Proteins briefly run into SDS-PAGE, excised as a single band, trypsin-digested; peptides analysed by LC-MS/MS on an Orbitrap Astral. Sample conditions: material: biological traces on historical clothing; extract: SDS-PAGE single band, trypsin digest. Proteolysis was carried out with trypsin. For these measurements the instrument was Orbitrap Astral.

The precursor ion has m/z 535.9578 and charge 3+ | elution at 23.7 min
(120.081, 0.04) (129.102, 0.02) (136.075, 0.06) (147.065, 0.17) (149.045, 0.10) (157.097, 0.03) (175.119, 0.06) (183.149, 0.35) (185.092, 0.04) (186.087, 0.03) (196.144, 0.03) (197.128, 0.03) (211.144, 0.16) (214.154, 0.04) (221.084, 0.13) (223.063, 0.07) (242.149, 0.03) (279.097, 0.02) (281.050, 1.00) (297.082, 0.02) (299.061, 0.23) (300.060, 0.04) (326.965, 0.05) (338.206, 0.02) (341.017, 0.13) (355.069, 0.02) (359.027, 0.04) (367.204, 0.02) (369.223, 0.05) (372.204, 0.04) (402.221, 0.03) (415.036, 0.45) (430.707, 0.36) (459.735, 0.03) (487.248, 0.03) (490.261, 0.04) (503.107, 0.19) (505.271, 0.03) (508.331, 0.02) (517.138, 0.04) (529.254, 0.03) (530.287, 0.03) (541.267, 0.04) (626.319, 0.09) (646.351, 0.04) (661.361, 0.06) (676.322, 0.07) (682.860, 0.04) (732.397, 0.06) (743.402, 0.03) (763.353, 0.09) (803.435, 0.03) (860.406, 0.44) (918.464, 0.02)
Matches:
#1 QLIGLYDAAGVSKDR	90%
PTMs: none
Monoisotopic mass: 1604.8522 Da
Backbone bonds with an ion: 9 of 14
Neutral mass: 1604.852 Da
Order not fixed by the main ion series: Q1-L2, G4-L5, G10-V11, S12-D14
Assignments:
  626.319 y12²⁺
  175.119 y1
  732.397 y7
  661.361 y6
  136.075 imm(Y)
  214.154 a2
  682.860 y13²⁺
  541.267 y10²⁺
  242.149 b2
  402.221 y8²⁺
  459.735 y9²⁺
  803.435 b7
  505.271 y4
  918.464 y9
  338.206 b3-NH3